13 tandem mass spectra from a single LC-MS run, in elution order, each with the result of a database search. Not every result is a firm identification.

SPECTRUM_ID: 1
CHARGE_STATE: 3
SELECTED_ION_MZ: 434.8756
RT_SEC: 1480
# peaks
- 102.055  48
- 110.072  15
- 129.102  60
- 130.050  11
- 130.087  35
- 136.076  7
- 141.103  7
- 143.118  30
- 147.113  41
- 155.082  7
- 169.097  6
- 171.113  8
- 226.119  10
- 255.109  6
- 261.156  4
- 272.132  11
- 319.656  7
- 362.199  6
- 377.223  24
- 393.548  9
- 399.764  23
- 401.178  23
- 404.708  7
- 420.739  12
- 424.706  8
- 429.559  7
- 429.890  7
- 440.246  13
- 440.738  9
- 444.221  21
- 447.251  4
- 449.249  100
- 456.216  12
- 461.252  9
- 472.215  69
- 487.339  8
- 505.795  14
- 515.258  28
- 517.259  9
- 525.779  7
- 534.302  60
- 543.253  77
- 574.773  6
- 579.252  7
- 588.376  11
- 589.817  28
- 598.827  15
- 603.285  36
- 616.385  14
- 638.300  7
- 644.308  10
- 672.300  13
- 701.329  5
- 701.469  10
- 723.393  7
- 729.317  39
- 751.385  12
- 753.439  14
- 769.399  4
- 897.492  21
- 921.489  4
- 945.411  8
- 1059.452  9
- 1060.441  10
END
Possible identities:
  PGDENLREMNK: probable, 90%
Formula: C52H87N17O20S
Bond coverage: 6 of 10
Identified fragments: 147.11 y1 | 261.16 y2 | 517.26 y8²⁺ | 574.77 y9²⁺ | 603.29 y10²⁺ | 155.08 b2 | 456.22 b8²⁺ | 129.10 y1-H2O | 130.09 y1-NH3 | 444.22 y7-NH3²⁺ | 102.06 imm(E)

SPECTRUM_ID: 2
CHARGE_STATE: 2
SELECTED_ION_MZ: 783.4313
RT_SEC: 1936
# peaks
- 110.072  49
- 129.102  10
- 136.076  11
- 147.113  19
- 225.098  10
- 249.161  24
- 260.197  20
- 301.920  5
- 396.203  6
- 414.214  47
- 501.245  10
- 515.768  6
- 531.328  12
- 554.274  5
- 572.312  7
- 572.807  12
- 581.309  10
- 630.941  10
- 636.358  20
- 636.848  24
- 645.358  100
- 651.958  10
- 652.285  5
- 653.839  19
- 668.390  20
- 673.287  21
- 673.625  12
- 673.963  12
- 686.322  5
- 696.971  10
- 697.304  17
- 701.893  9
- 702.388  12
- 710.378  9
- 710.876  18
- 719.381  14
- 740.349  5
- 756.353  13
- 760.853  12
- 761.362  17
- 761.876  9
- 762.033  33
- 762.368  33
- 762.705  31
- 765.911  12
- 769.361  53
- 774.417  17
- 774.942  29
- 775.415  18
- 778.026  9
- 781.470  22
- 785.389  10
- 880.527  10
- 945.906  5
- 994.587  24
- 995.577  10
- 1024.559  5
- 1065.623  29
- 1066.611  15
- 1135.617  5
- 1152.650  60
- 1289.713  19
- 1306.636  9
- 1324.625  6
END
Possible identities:
  YIHSANVLHRDLK: secure, 99%
Formula: C70H112N22O19
Bond coverage: 11 of 12
Identified fragments: 147.11 y1 | 260.20 y2 | 531.33 y4 | 668.39 y5 | 781.47 y6 | 880.53 y7 | 994.59 y8 | 1065.62 y9 | 1152.65 y10 | 1289.71 y11 | 645.36 y11²⁺ | 701.89 y12²⁺ | 414.21 b3 | 501.25 b4 | 686.32 b6 | 785.39 b7 | 653.84 b11²⁺ | 710.38 b12²⁺ | 129.10 y1-H2O | 1135.62 y10-NH3 | 636.36 y11-H2O²⁺ | 636.85 y11-NH3²⁺ | 396.20 b3-H2O | 554.27 b5-H2O | 249.16 a2 | 774.42 precursor-H2O²⁺ | 225.10 HS internal | 110.07 imm(H) | 136.08 imm(Y)

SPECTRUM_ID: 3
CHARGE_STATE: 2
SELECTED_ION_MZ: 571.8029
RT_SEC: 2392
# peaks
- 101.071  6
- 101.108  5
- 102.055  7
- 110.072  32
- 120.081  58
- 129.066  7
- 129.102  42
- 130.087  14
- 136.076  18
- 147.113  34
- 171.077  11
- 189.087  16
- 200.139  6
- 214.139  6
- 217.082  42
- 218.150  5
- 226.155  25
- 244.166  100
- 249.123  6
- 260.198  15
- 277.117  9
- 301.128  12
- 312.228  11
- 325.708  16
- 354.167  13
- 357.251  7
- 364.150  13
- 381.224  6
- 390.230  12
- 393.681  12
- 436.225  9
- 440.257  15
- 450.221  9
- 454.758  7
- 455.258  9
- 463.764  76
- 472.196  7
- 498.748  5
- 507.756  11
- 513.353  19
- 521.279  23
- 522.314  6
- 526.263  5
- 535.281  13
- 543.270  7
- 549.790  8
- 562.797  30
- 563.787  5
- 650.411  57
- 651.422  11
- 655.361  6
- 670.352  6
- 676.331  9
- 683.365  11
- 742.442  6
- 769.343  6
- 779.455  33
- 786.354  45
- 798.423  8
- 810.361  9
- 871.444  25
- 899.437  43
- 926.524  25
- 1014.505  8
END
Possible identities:
  TDFEHRIPK: secure, 99%
Formula: C51H79N15O15
Bond coverage: 8 of 8
Peptide ends: one end was not made by the enzyme
Identified fragments: 147.11 y1 | 244.17 y2 | 357.25 y3 | 513.35 y4 | 650.41 y5 | 325.71 y5²⁺ | 779.46 y6 | 390.23 y6²⁺ | 926.52 y7 | 463.76 y7²⁺ | 521.28 y8²⁺ | 217.08 b2 | 364.15 b3 | 786.35 b6 | 393.68 b6²⁺ | 899.44 b7 | 450.22 b7²⁺ | 498.75 b8²⁺ | 129.10 y1-H2O | 130.09 y1-NH3 | 226.16 y2-H2O | 381.22 y6-H2O²⁺ | 454.76 y7-H2O²⁺ | 189.09 a2 | 871.44 a7 | 562.80 precursor-H2O²⁺ | 249.12 FE-CO internal | 277.12 FE internal | 101.11 imm(K) | 102.06 imm(E) | 110.07 imm(H) | 120.08 imm(F)

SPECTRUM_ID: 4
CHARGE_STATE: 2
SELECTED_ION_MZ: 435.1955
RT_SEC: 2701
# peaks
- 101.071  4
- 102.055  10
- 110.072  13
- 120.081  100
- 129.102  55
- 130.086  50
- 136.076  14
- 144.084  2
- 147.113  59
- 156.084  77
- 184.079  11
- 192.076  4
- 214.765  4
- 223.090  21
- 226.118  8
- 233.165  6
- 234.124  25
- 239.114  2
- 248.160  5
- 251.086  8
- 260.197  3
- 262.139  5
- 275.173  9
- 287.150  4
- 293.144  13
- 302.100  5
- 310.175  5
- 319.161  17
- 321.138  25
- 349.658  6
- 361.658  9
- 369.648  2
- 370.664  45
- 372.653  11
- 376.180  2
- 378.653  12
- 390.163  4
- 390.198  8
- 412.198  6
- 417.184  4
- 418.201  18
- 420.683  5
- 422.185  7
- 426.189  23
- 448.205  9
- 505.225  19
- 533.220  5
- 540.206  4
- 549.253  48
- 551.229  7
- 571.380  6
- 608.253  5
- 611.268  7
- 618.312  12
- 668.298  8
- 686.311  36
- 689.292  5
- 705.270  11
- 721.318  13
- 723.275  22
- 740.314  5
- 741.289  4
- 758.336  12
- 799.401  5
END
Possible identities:
  KDFCNDK: probable, 90%
Formula: C36H56N10O13S
Bond coverage: 4 of 6
Peptide ends: one end was not made by the enzyme
Identified fragments: 147.11 y1 | 262.14 y2 | 376.18 y3 | 741.29 y6 | 608.25 b5 | 723.28 b6 | 129.10 y1-H2O | 130.09 y1-NH3 | 226.12 b2-H2O | 705.27 b6-H2O | 426.19 precursor-H2O²⁺ | 120.08 imm(F)

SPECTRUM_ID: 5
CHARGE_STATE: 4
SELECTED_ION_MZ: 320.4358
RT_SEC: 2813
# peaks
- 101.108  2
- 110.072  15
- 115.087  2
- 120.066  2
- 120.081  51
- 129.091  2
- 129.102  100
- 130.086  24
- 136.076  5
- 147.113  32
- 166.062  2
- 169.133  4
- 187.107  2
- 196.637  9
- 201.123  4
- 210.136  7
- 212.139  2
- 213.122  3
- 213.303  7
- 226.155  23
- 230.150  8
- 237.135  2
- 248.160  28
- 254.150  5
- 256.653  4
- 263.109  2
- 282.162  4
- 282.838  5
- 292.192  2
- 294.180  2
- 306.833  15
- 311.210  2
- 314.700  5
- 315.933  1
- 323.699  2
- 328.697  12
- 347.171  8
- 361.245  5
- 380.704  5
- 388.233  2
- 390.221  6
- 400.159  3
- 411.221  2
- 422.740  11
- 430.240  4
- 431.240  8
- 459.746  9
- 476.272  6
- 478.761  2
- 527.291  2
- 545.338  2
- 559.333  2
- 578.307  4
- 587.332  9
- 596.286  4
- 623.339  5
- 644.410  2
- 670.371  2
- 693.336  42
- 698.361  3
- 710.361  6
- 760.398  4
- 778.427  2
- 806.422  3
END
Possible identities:
  PKPPVHFDITK: secure, 99%
Formula: C61H95N15O15
Bond coverage: 9 of 10
Identified fragments: 147.11 y1 | 248.16 y2 | 361.25 y3 | 476.27 y4 | 623.34 y5 | 760.40 y6 | 380.70 y6²⁺ | 430.24 y7²⁺ | 478.76 y8²⁺ | 527.29 y9²⁺ | 226.16 b2 | 328.70 b6²⁺ | 459.75 b8²⁺ | 306.83 b8³⁺ | 129.10 y1-H2O | 130.09 y1-NH3 | 230.15 y2-H2O | 315.93 precursor-H2O⁴⁺ | 237.14 VH internal | 294.18 PPV internal | 400.16 HFD internal | 431.24 PPVH internal | 578.31 PPVHF internal | 596.29 PVHFD internal | 693.34 PPVHFD internal | 101.11 imm(K) | 110.07 imm(H) | 120.08 imm(F)

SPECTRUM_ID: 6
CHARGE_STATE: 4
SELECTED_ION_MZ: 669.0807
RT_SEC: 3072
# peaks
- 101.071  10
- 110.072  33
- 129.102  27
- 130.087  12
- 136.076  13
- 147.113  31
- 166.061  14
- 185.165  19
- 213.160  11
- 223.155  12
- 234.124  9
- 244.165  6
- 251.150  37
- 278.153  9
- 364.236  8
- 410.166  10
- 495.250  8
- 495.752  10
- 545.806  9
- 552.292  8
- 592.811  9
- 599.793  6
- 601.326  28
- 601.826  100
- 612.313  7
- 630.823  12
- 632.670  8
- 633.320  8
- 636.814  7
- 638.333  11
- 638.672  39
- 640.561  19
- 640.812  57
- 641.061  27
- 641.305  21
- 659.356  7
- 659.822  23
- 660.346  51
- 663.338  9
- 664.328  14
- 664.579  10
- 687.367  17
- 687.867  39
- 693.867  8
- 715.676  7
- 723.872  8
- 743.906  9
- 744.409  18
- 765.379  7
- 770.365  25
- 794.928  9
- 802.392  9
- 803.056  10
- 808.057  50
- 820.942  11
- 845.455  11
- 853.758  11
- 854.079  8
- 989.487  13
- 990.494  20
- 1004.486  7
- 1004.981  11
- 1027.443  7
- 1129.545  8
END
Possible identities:
  LHIHFDRIDRNEVPEEQEHMK isolated at M+1: favoured, 75%
  LHIHFDRIDRN(+0.98)EVPEEQEHMK: outside chance, 15%
Identified fragments for the first candidate: 147.11 y1 | 278.15 y2 | 1027.44 y8 | 770.37 y18³⁺ | 808.06 y19³⁺ | 853.76 y20³⁺ | 640.56 y20⁴⁺ | 251.15 b2 | 364.24 b3 | 1129.55 b18²⁺ | 129.10 y1-H2O | 130.09 y1-NH3 | 765.38 b12-NH3²⁺ | 223.16 a2 | 664.33 precursor-H2O⁴⁺ | 664.58 precursor-NH3⁴⁺ | 101.07 imm(Q) | 110.07 imm(H) | 640.81 y20⁴⁺ 13C | 641.06 y20⁴⁺ 13C2

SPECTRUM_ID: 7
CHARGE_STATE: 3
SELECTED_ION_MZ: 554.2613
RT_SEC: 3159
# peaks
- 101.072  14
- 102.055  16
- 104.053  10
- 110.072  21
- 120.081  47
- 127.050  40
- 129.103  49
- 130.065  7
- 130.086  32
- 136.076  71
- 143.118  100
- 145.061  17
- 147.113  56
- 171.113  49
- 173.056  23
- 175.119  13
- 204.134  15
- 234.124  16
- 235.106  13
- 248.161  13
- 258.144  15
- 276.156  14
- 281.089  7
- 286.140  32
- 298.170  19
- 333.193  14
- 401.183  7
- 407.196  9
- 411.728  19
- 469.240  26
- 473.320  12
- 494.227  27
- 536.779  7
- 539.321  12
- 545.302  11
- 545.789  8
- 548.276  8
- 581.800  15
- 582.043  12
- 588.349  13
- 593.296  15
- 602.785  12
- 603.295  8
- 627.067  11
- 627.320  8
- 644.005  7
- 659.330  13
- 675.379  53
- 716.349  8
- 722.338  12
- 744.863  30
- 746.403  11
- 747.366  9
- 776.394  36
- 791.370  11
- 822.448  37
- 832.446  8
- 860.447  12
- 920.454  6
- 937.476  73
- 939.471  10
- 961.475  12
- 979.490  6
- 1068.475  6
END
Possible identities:
  GDGNIRYYEVSMEK: secure, 99%
Formula: C71H109N19O25S
Bond coverage: 10 of 13
Identified fragments: 147.11 y1 | 276.16 y2 | 407.20 y3 | 494.23 y4 | 593.30 y5 | 722.34 y6 | 602.79 y9²⁺ | 659.33 y10²⁺ | 716.35 y11²⁺ | 744.86 y12²⁺ | 173.06 b2 | 1068.48 b9 | 129.10 y1-H2O | 130.09 y1-NH3 | 258.14 y2-H2O | 145.06 a2 | 102.06 imm(E) | 104.05 imm(M) | 136.08 imm(Y)

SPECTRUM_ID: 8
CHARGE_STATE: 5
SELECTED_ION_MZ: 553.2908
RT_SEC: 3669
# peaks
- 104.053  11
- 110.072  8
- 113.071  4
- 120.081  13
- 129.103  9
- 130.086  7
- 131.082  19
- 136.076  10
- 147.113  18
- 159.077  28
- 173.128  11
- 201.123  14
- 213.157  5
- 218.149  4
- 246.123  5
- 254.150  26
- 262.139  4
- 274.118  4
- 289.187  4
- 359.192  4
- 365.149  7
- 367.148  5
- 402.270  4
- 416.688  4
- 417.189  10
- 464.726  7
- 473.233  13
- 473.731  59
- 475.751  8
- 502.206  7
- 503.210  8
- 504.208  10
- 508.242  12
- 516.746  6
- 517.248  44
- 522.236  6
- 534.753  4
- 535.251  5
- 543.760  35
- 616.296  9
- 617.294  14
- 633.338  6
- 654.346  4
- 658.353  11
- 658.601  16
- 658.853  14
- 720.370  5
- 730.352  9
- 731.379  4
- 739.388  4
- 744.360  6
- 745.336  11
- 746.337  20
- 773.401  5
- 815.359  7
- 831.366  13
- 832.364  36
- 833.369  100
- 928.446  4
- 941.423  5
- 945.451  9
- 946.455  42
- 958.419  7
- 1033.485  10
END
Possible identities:
  MTQRISVRFQEYHIQQNEALAAK isolated at M+1: favoured, 70%
Identified fragments: 147.11 y1 | 218.15 y2 | 289.19 y3 | 402.27 y4 | 517.25 b4 | 359.19 b6²⁺ | 129.10 y1-H2O | 130.09 y1-NH3 | 201.12 y2-NH3 | 104.05 imm(M) | 110.07 imm(H) | 120.08 imm(F) | 136.08 imm(Y)

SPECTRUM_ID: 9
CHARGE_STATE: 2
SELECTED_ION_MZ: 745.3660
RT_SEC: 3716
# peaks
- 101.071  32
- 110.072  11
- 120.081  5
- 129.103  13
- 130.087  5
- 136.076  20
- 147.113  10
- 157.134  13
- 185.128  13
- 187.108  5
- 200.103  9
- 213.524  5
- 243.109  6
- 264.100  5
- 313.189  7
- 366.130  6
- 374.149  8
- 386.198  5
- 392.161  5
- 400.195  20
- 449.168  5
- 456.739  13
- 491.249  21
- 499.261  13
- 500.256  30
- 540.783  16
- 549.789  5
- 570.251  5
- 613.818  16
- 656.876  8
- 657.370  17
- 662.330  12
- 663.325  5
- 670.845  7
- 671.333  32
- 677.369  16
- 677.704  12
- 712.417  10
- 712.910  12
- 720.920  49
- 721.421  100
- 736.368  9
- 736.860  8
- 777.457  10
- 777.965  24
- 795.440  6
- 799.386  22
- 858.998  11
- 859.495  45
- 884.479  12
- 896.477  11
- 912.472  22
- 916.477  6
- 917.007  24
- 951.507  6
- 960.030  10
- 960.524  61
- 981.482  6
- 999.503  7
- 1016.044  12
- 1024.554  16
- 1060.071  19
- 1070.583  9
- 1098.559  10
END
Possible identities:
  NRLDYHISVQNM: secure, 99%
Formula: C63H100N20O20S
Bond coverage: 8 of 11
Peptide ends: one end was not made by the enzyme
Identified fragments: 264.10 y2 | 392.16 y3 | 499.26 b4 | 662.33 b5 | 799.39 b6 | 400.20 b6²⁺ | 912.47 b7 | 456.74 b7²⁺ | 999.50 b8 | 500.26 b8²⁺ | 1098.56 b9 | 549.79 b9²⁺ | 613.82 b10²⁺ | 670.85 b11²⁺ | 374.15 y3-H2O | 981.48 b8-H2O | 491.25 b8-H2O²⁺ | 540.78 b9-H2O²⁺ | 884.48 a7 | 1070.58 a9 | 736.37 precursor-H2O²⁺ | 736.86 precursor-NH3²⁺ | 101.07 imm(Q) | 110.07 imm(H) | 136.08 imm(Y)

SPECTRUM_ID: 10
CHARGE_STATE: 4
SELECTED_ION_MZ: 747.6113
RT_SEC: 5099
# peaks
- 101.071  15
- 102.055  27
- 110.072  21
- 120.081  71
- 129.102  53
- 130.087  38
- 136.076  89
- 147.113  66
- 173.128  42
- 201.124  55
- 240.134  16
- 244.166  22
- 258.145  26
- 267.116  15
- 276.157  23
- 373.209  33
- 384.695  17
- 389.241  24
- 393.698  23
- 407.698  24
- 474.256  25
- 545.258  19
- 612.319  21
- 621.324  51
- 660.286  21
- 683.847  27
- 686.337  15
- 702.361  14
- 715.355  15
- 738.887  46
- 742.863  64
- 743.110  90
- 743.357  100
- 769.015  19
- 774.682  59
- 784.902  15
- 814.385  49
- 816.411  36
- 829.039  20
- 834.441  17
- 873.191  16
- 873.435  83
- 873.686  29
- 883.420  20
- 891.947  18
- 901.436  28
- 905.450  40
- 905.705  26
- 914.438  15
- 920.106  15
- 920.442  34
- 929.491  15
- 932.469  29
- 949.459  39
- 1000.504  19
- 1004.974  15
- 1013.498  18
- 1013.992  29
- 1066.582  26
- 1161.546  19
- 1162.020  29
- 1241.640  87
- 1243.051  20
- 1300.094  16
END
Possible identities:
  EVYREHFQDDVFNERGWNYILEK isolated at M+1: secure, 99%
Formula: C136H192N36O41
Bond coverage: 12 of 22
Identified fragments: 147.11 y1 | 276.16 y2 | 389.24 y3 | 784.90 y12²⁺ | 834.44 y13²⁺ | 891.95 y14²⁺ | 949.46 y15²⁺ | 1013.50 y16²⁺ | 920.11 y21³⁺ | 814.39 b6 | 407.70 b6²⁺ | 545.26 b8²⁺ | 660.29 b10²⁺ | 774.68 b18³⁺ | 1243.05 b19²⁺ | 829.04 b19³⁺ | 129.10 y1-H2O | 130.09 y1-NH3 | 258.15 y2-H2O | 474.26 y7-H2O²⁺ | 702.36 y11-H2O²⁺ | 883.42 y14-NH3²⁺ | 1004.97 y16-NH3²⁺ | 102.06 a1 | 201.12 a2 | 742.86 precursor-H2O⁴⁺ | 743.11 precursor-NH3⁴⁺ | 101.07 imm(Q) | 110.07 imm(H) | 120.08 imm(F) | 136.08 imm(Y) | 743.36 precursor-NH3⁴⁺ 13C | 920.44 y21³⁺ 13C | 1013.99 y16²⁺ 13C

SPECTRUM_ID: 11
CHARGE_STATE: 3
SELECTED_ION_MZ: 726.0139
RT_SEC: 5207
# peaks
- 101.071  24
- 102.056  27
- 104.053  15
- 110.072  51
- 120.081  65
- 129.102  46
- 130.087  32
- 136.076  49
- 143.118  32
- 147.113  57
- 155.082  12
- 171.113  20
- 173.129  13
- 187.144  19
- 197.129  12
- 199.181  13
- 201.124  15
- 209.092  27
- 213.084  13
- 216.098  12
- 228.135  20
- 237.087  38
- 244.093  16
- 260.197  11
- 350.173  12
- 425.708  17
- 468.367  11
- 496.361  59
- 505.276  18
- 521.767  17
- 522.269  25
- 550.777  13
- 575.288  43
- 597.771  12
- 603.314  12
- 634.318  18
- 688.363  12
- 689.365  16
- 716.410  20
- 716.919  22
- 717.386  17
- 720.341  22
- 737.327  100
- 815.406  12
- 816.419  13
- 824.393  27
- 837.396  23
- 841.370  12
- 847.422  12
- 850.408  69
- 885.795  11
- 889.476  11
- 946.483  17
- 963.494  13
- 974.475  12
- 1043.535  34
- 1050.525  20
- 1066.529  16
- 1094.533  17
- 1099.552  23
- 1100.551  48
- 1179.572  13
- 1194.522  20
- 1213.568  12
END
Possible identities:
  NNDALHMSLESLICESRDK isolated at M+1: secure, 98%
Formula: C88H147N27O33S2
Bond coverage: 9 of 18
Identified fragments: 147.11 y1 | 505.28 y4 | 634.32 y5 | 737.33 y6 | 850.41 y7 | 425.71 y7²⁺ | 963.49 y8 | 1050.53 y9 | 1179.57 y10 | 824.39 y14²⁺ | 129.10 y1-H2O | 130.09 y1-NH3 | 1194.52 b11-H2O | 597.77 b11-H2O²⁺ | 102.06 imm(E) | 104.05 imm(M) | 110.07 imm(H)

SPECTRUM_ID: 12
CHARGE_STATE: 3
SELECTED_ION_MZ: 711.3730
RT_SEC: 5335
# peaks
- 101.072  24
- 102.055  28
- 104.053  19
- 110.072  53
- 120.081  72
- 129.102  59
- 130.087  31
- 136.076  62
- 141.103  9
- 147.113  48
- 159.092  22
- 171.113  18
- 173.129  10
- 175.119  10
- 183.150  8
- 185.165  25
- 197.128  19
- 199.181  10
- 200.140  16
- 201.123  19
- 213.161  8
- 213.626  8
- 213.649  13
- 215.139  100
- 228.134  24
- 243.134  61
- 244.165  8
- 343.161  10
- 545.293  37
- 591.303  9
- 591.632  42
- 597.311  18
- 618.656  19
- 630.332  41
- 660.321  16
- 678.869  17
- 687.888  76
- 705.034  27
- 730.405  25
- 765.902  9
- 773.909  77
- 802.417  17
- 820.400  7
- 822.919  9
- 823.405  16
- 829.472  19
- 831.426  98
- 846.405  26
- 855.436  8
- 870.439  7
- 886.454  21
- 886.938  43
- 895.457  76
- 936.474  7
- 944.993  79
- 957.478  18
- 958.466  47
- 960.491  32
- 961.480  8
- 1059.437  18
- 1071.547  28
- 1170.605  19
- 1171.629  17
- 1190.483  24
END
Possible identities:
  EIVQDGDHMIIRTLSTFR isolated at M+1: probable, 90%
Formula: C92H151N27O29S
Bond coverage: 6 of 17
Identified fragments: 175.12 y1 | 687.89 y11²⁺ | 773.91 y13²⁺ | 831.43 y14²⁺ | 895.46 y15²⁺ | 944.99 y16²⁺ | 630.33 y16³⁺ | 243.13 b2 | 822.92 y14-NH3²⁺ | 886.45 y15-H2O²⁺ | 886.94 y15-NH3²⁺ | 936.47 y16-NH3²⁺ | 802.42 b14-H2O²⁺ | 102.06 a1 | 215.14 a2 | 705.03 precursor-H2O³⁺ | 173.13 LS-CO internal | 185.17 IV-CO internal | 200.14 VQ-CO internal | 201.12 LS internal | 213.16 IV internal | 228.13 VQ internal | 343.16 VQD internal | 101.07 imm(Q) | 104.05 imm(M) | 110.07 imm(H) | 120.08 imm(F)

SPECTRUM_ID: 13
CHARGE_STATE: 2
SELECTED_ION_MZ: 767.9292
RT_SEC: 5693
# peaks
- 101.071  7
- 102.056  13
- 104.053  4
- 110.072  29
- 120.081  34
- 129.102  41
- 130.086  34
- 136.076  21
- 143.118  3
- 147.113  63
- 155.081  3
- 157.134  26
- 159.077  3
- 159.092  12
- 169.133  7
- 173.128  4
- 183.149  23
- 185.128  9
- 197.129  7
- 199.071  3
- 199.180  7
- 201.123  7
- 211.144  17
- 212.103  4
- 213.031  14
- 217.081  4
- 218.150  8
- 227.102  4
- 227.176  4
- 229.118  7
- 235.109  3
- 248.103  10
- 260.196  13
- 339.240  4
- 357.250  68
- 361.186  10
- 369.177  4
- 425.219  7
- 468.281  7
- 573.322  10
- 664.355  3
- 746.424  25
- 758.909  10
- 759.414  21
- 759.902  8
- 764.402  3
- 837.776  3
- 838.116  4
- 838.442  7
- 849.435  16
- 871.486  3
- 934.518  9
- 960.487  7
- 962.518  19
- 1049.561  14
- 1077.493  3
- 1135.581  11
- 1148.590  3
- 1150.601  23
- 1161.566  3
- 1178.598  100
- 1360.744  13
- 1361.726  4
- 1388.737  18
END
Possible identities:
  (+43.01)-GFLFRGQISEPLK: probable, 85%
Formula: C71H111N19O19
Bond coverage: 9 of 12
Identified fragments: 147.11 y1 | 260.20 y2 | 357.25 y3 | 573.32 y5 | 871.49 y8 | 248.10 b2 | 361.19 b3 | 664.36 b5 | 849.44 b7 | 425.22 b7²⁺ | 962.52 b8 | 1049.56 b9 | 1178.60 b10 | 1388.74 b12 | 129.10 y1-H2O | 130.09 y1-NH3 | 339.24 y3-H2O | 468.28 y4-H2O | 1161.57 b10-NH3 | 934.52 a8 | 1150.60 a10 | 1360.74 a12 | 758.91 precursor-H2O²⁺ | 759.41 precursor-NH3²⁺ | 173.13 IS-CO internal | 183.15 PL-CO internal | 199.07 SE-H2O internal | 201.12 IS internal | 211.14 PL internal | 217.08 SE internal | 227.10 EP internal | 101.07 imm(Q) | 102.06 imm(E) | 120.08 imm(F)

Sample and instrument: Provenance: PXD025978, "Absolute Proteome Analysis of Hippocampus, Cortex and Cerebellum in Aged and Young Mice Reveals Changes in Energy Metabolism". Taxonomy: Mus musculus. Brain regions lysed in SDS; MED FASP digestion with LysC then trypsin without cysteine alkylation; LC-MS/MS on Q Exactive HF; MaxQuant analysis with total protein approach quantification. Sample conditions: strain: C57BL/10J; extract: SDS lysate, MED FASP LysC and trypsin digest. Digestion enzyme: trypsin. Instrument and fragmentation method: Q Exactive HF, HCD.